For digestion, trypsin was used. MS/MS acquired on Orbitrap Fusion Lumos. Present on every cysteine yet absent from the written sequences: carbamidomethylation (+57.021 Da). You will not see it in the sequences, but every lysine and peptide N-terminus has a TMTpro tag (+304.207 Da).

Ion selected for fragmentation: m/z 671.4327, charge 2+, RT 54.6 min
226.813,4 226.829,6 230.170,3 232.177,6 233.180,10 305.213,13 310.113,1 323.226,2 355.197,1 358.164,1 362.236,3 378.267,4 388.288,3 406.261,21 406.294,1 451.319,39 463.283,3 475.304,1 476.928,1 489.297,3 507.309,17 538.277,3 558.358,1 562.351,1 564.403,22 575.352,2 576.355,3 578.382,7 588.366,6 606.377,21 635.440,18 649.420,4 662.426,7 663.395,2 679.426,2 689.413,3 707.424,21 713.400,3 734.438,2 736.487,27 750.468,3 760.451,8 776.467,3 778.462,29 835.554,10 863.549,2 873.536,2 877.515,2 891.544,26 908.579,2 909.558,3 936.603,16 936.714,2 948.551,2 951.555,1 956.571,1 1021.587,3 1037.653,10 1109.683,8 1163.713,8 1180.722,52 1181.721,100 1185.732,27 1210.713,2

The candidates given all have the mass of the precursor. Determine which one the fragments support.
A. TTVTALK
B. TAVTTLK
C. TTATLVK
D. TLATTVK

Answer: A (TTVTALK). Matched b and y fragment ions: 12 for A, 6 for B, 6 for C and 4 for D.

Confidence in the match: 0.99
Annotated peaks:
tag ion	305.213
a1+	378.267
b1+	406.261
y1+	451.319
b2-H2O+	489.297
b2+	507.309
y2+	564.403
a3+	578.382
b3-H2O+	588.366
b3+	606.377
y3+	635.440
p-H2O++	662.426
a4+	679.426
b4-H2O+	689.413
b4+	707.424
y4+	736.487
a5+	750.468
b5-H2O+	760.451
b5+	778.462
y5+	835.554
a6+	863.549
b6-H2O+	873.536
b6+	891.544
y6+	936.603